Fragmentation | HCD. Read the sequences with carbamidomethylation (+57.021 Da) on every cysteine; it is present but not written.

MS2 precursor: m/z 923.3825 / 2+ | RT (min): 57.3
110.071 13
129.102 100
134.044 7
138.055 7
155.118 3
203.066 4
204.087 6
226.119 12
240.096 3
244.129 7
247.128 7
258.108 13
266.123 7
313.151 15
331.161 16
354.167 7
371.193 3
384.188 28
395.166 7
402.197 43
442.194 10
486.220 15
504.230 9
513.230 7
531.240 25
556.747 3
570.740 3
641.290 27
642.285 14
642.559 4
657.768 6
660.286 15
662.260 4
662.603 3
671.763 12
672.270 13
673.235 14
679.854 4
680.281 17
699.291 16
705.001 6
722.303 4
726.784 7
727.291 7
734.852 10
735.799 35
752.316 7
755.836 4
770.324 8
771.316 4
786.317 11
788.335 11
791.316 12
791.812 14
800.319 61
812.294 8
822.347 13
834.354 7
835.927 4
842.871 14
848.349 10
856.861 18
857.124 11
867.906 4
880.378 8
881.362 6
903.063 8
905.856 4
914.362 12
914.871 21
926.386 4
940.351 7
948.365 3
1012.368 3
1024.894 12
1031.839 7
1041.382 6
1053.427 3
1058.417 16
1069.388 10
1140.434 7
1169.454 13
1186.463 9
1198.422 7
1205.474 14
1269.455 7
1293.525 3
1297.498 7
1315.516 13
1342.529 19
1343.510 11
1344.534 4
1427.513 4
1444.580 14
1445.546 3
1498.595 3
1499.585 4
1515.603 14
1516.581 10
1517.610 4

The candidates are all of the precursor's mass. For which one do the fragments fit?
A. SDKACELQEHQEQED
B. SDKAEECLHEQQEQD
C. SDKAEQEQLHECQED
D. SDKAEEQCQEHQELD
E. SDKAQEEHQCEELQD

Answer: D
Number of matched b and y ions: 10 for A, 12 for B, 12 for C, 24 for D and 13 for E.

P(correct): 99%
Fragment ions: 110.071 (imm. H), 134.044 (y1), 203.066 (b2), 240.096 (internal EQ-H2O), 244.129 (internal DK), 247.128 (y2), 258.108 (internal EQ), 266.123 (internal HQ), 313.151 (b3-H2O), 331.161 (b3), 371.193 (internal QEL), 384.188 (b4-H2O), 395.166 (internal QEH), 402.197 (b4), 486.220 (y4-H2O), 504.230 (y4), 513.230 (b5-H2O), 531.240 (b5), 641.290 (y5), 660.286 (b6), 671.763 (b11++), 672.270 (b11++ isotope), 726.784 (b12-H2O++), 727.291 (b12-NH3++), 735.799 (b12++), 752.316 (y6-H2O), 770.324 (y6), 771.316 (b7-NH3), 788.335 (b7), 791.316 (b13-H2O++), 791.812 (b13-NH3++), 800.319 (b13++), 822.347 (y13++), 848.349 (b14-NH3++), 856.861 (b14++), 880.378 (y7-H2O), 881.362 (y7-NH3), 914.871 (parent-NH3++), 948.365 (b8), 1041.382 (y8-NH3), 1058.417 (y8), 1169.454 (y9-NH3), 1186.463 (y9), 1205.474 (b10), 1297.498 (y10-H2O), 1315.516 (y10), 1342.529 (b11), 1444.580 (y11), 1515.603 (y12)